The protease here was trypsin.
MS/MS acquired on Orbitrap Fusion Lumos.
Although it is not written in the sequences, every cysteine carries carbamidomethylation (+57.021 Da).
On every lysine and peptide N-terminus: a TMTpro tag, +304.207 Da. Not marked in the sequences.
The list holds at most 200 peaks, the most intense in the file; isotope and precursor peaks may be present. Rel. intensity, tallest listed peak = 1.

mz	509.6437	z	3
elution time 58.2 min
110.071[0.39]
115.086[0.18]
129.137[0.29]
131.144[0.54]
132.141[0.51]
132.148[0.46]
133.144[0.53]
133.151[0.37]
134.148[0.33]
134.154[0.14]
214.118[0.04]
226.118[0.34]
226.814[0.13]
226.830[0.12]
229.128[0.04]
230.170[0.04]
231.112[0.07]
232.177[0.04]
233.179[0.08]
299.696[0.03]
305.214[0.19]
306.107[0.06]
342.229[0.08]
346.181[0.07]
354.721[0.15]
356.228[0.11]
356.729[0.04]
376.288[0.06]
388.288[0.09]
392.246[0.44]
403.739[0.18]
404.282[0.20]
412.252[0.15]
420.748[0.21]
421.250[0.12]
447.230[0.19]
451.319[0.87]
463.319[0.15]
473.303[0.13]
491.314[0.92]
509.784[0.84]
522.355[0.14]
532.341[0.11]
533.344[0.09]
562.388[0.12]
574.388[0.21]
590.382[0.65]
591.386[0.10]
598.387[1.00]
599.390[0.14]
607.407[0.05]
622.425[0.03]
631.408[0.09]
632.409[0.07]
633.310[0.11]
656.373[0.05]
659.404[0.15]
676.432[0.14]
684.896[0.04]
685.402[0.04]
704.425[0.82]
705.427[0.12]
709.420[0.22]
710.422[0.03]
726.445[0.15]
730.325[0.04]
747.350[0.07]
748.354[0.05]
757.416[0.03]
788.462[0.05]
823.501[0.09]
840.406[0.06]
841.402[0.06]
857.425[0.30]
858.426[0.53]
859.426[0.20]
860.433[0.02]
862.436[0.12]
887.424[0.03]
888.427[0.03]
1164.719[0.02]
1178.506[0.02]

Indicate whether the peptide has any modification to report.
Nope.

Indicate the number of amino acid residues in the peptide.
The peptide is 8 residues long.

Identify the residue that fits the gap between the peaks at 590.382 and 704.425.
They sit 114.043 apart, and that matches asparagine (N) (residue mass 114.043).

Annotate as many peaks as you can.
| m/z | ion |
|---|---|
| 451.32 | y1 +K |
| 598.39 | y2 +F |
| 299.70 | y2^2 |
| 726.45 | y3 +Q |
| 823.50 | y4 +P |
| 412.25 | y4^2 |
| 392.25 | b1 +S |
| 491.31 | b2 +V |
| 590.38 | b3 +V |
| 704.43 | b4 +N |
| 709.42 | y3-17 |
| 403.74 | y4-17^2 |
| 473.30 | b2-18 |
| 463.32 | a2 |
| 562.39 | a3 |
| 676.43 | a4 |
| 214.12 | internal-VN |
| 226.12 | internal-PQ |
| 305.21 | whole tag |
| 129.14 | reporter |
| 131.14 | reporter |
| 132.14 | reporter |
| 132.15 | reporter |
| 133.14 | reporter |
| 133.15 | reporter |
| 134.15 | reporter |
| 134.15 | reporter |
| 591.39 | b3+i |
| 599.39 | y2+i |
| 705.43 | b4+i |
| 710.42 | y3-17+i |

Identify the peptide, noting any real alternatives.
{"SVVNPQFK": "99%"}
Probable co-eluting peptide: VIGHEYFHNWTGNR/4 at m/z 509.26, with y3 346.18, y4 447.23, b3 574.39, y5 633.31, y6 747.35